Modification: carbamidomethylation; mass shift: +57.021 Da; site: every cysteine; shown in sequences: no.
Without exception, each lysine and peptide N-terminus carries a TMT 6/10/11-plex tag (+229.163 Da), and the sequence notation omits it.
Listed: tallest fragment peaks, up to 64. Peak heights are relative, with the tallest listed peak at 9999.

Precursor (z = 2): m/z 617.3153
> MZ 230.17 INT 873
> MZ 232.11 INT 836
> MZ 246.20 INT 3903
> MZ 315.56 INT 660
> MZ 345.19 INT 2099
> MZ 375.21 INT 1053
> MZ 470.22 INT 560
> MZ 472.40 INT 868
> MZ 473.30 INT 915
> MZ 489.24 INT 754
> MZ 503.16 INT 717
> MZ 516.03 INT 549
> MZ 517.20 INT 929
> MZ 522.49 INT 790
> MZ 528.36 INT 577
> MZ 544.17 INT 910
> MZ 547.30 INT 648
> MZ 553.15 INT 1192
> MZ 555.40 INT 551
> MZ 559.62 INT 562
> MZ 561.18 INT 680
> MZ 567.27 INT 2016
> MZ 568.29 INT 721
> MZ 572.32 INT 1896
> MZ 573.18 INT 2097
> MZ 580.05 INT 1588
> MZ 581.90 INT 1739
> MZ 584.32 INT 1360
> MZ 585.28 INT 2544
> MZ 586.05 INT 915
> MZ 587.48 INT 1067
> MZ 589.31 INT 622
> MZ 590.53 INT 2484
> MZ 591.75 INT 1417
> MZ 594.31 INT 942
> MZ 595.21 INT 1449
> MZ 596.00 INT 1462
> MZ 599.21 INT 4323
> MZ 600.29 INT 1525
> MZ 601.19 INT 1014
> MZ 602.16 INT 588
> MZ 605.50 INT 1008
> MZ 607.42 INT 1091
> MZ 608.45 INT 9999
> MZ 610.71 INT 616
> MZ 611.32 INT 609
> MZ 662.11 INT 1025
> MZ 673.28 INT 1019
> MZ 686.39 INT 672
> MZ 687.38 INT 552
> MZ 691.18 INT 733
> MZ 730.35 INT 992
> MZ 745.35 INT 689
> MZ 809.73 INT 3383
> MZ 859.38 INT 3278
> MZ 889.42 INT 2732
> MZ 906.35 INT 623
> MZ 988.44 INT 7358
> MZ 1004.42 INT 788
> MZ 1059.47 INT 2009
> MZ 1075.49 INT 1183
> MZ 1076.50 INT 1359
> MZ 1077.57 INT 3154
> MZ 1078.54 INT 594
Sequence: DNITGEEAR (confidence 99%)
Chemical formula: C47[13C]4H85N14[15N]O20
Calculated mass: 1232.6200 Da
Intensity explained: 39%
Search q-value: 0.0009
Organism: Rattus norvegicus
Order not fixed by the main ion series: N2-I3
Interpreted peaks:
| m/z | ion |
|---|---|
| 246.20 | y2 |
| 345.19 | b1 |
| 375.21 | y3 |
| 544.17 | a3 or y5-NH3 |
| 555.40 | b3-NH3 |
| 561.18 | y5 |
| 572.32 | b3 |
| 608.45 | parent-H2O++ |
| 673.28 | b4 |
| 730.35 | b5 |
| 859.38 | b6 |
| 889.42 | y8 |
| 988.44 | b7 |
| 1059.47 | b8 |

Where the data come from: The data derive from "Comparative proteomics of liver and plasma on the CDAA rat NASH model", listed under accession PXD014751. Organism(s): Rattus norvegicus. Sample conditions: strain: Han Wistar (RjHan:WI); time: 12 weeks on diet; diet: CDAA and CSAA animals mixed in one TMT plex. The sample was digested using trypsin. MS instrument: Orbitrap Fusion Lumos | fragmentation: CID. MS2 resolution: low (0.5 m/z tolerance).